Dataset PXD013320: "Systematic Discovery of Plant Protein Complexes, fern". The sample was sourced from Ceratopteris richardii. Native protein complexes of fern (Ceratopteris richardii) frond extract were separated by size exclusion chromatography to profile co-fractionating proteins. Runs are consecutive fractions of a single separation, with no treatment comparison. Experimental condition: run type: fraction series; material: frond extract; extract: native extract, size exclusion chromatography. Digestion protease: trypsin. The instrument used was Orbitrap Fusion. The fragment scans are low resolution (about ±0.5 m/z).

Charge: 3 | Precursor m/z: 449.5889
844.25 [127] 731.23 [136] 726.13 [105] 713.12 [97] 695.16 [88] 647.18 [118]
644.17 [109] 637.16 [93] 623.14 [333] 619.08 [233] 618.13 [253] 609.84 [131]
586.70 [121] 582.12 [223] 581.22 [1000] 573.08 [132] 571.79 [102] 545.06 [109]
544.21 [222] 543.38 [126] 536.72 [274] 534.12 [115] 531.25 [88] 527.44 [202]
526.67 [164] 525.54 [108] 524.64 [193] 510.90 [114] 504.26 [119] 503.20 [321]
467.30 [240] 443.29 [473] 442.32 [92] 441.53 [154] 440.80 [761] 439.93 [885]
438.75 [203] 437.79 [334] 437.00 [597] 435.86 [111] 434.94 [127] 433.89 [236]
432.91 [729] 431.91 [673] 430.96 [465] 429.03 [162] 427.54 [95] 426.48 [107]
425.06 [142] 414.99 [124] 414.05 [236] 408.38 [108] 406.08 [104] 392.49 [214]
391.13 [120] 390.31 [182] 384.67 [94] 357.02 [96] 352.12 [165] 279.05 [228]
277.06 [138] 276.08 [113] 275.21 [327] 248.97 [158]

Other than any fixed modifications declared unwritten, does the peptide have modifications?
No.

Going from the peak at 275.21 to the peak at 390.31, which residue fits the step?
With a residue mass of 115.03, aspartate (D) matches the gap of 115.10.

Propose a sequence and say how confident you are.
GKLDTESLLDKK
Confidence in the match: 99%
Also possible: none close

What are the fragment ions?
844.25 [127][b8+] 731.23 [136][b7+] 726.13 [105][n/a] 713.12 [97][n/a] 695.16 [88][n/a] 647.18 [118][n/a]
644.17 [109][b6+] 637.16 [93][n/a] 623.14 [333][n/a] 619.08 [233][n/a] 618.13 [253][n/a] 609.84 [131][n/a]
586.70 [121][n/a] 582.12 [223][n/a] 581.22 [1000][y10++] 573.08 [132][n/a] 571.79 [102][n/a] 545.06 [109][n/a]
544.21 [222][n/a] 543.38 [126][n/a] 536.72 [274][b10++] 534.12 [115][n/a] 531.25 [88][n/a] 527.44 [202][n/a]
526.67 [164][n/a] 525.54 [108][n/a] 524.64 [193][y9++] 510.90 [114][n/a] 504.26 [119][y4+ 13C] 503.20 [321][y4+]
467.30 [240][y8++] 443.29 [473][n/a] 442.32 [92][n/a] 441.53 [154][n/a] 440.80 [761][n/a] 439.93 [885][n/a]
438.75 [203][n/a] 437.79 [334][n/a] 437.00 [597][n/a] 435.86 [111][n/a] 434.94 [127][n/a] 433.89 [236][n/a]
432.91 [729][n/a] 431.91 [673][n/a] 430.96 [465][n/a] 429.03 [162][n/a] 427.54 [95][n/a] 426.48 [107][n/a]
425.06 [142][n/a] 414.99 [124][n/a] 414.05 [236][b4+] 408.38 [108][n/a] 406.08 [104][n/a] 392.49 [214][n/a]
391.13 [120][n/a] 390.31 [182][y3+] 384.67 [94][n/a] 357.02 [96][n/a] 352.12 [165][y6++] 279.05 [228][n/a]
277.06 [138][n/a] 276.08 [113][n/a] 275.21 [327][y2+] 248.97 [158][n/a]